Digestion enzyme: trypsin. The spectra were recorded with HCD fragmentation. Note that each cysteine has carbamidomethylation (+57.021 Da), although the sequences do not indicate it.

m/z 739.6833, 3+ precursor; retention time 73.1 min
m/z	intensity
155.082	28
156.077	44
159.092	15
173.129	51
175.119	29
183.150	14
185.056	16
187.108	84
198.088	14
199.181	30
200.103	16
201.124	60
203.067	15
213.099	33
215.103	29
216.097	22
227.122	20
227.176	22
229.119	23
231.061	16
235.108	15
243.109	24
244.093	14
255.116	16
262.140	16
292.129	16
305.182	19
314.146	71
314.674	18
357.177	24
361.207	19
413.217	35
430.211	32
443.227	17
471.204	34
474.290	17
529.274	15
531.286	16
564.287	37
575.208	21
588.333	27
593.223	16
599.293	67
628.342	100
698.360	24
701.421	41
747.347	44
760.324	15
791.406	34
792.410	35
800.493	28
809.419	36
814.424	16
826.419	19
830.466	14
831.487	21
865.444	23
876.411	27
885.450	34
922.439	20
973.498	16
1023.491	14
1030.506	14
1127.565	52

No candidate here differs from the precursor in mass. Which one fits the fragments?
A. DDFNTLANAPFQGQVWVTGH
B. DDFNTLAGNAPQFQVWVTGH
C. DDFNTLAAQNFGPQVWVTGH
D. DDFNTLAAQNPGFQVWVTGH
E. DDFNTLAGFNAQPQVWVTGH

D = DDFNTLAAQNPGFQVWVTGH.

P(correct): 0.99
Ion assignments:
314.146: y_3
599.293: y_5
1127.565: y_10
156.077: y_1
564.287: y_10 2+
413.217: y_4
213.099: y_2
430.211: PGFQ internal
698.360: y_6
575.208: b_5-H2O
826.419: y_7
593.223: b_5
231.061: b_2
973.498: y_8
203.067: a_2
159.092: imm. W
529.274: PGFQV internal
760.324: b_7-NH3
1030.506: y_9